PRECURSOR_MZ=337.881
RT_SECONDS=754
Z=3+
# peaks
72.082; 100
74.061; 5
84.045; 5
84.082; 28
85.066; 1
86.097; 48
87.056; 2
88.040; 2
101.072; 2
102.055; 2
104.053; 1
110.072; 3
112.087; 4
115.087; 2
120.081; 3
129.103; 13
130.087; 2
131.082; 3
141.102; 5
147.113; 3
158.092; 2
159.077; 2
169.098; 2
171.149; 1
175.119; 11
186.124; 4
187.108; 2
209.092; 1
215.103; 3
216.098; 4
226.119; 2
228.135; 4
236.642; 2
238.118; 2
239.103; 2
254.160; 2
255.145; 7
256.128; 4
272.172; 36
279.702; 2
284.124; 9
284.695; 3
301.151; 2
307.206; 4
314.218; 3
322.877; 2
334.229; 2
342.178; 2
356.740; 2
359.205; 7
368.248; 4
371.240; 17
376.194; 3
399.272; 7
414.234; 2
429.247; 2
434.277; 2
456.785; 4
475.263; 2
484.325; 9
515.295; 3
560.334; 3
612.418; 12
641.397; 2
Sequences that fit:
1. VDK[+57.0215]KIVPR: fairly high, 85%
2. another sequence or form: very low, 15%
Molecular formula: C45H82N14O12 | Share of listed intensity explained: 70% | Backbone bonds with an ion: 7 of 7
Matched peaks: 175.12 (y1); 272.17 (y2); 371.24 (y3); 186.12 (y3++); 484.33 (y4); 612.42 (y5); 399.27 (y6++); 456.79 (y7++); 215.10 (b2); 641.40 (b5); 158.09 (y1-NH3); 254.16 (y2-H2O); 255.15 (y2-NH3); 187.11 (a2); 301.15 (internal DK[+57.0215]); 314.22 (internal K[+57.0215]K); 429.25 (internal DK[+57.0215]K); 72.08 (imm. V); 84.08 (imm. K-NH3); 86.10 (imm. L/I); 88.04 (imm. D); 112.09 (imm. R-NH3)

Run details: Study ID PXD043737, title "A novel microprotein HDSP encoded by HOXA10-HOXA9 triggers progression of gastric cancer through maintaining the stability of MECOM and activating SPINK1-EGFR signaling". Material from Homo sapiens was analysed. Digestion of the proteins employed trypsin. Instrument: Q Exactive HF, HCD.